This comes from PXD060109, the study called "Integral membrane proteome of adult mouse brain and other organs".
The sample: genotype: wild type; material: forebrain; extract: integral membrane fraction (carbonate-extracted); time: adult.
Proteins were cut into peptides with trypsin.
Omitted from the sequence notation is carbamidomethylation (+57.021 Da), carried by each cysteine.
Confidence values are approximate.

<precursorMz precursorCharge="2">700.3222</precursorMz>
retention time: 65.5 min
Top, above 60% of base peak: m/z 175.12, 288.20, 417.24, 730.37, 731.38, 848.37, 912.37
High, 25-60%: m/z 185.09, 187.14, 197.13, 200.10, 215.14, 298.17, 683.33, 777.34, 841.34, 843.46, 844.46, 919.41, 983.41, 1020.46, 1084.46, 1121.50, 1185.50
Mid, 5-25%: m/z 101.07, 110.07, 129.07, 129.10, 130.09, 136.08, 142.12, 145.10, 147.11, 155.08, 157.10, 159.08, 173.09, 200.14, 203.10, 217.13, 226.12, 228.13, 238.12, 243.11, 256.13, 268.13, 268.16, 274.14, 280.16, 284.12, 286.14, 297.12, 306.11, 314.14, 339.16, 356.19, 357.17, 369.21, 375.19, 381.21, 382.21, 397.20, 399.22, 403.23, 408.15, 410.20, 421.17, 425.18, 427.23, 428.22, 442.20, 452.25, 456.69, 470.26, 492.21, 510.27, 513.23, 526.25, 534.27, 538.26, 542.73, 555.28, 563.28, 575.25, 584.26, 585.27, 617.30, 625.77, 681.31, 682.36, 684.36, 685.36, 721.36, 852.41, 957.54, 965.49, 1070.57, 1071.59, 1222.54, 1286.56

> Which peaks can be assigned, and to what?
175.12 [y1 +R], 288.20 [y2 +L], 403.23 [y3 +D], 534.27 [y4 +M], 681.31 [y5 +M[Oxidation]], 841.34 [y6 +C], 421.17 [y6^2], 912.37 [y7 +A], 456.69 [y7^2], 983.41 [y8 +A], 492.21 [y8^2], 1084.46 [y9 +T], 542.73 [y9^2], 1185.50 [y10 +T], 1286.56 [y11 +T], 215.14 [b2 +IT], 777.34 [y6-CH4SO], 919.41 [y8-CH4SO], 1020.46 [y9-CH4SO], 1121.50 [y10-CH4SO], 197.13 [b2-H2O], 298.17 [b3-H2O], 399.22 [b4-H2O], 470.26 [b5-H2O], 848.37 [b8-H2O], 187.14 [a2], 256.13 [internal TTA-H2O], 274.14 [internal TTA], 375.19 [internal TTTA]

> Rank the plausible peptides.
ITTTAACM[Oxidation]MDLR (0.85); ITTTAACMM[Oxidation]DLR (0.10)
Too few site-determining ions to place the modification firmly.

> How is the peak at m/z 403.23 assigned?
The signal at m/z 403.23 corresponds to y3, namely the last 3 residues (DLR), charge 1+.

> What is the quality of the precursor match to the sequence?
The m/z calculates to 700.3225, so the error is -0.5 ppm.

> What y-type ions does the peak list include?
y1, y2, y3, y4, y5, y6, y7, y8, y9, y10 and y11.

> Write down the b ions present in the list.
b2.